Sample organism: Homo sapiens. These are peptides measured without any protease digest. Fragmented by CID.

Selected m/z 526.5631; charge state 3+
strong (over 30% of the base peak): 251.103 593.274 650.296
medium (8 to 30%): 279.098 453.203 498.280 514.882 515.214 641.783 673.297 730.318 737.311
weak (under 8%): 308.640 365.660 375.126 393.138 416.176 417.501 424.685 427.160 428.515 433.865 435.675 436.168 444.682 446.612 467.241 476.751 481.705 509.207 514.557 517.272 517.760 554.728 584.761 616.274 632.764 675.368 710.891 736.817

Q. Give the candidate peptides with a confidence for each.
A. DYNGRNQGGYDRY
Certainty: 99%
Other possibilities: none

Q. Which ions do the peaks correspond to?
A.
- y3, 453.203
- y4, 616.274
- y4^2+, 308.640
- y5, 673.297
- y6, 730.318
- y6^2+, 365.660
- y10^2+, 593.274
- y11^2+, 650.296
- y11^3+, 433.865
- b2, 279.098
- b3, 393.138
- b7^2+, 424.685
- b9^2+, 481.705
- y10-17^2+, 584.761
- y11-17^2+, 641.783
- b3-18, 375.126
- b7-17^2+, 416.176
- b8-17^2+, 444.682
- b10-17^2+, 554.728
- a2, 251.103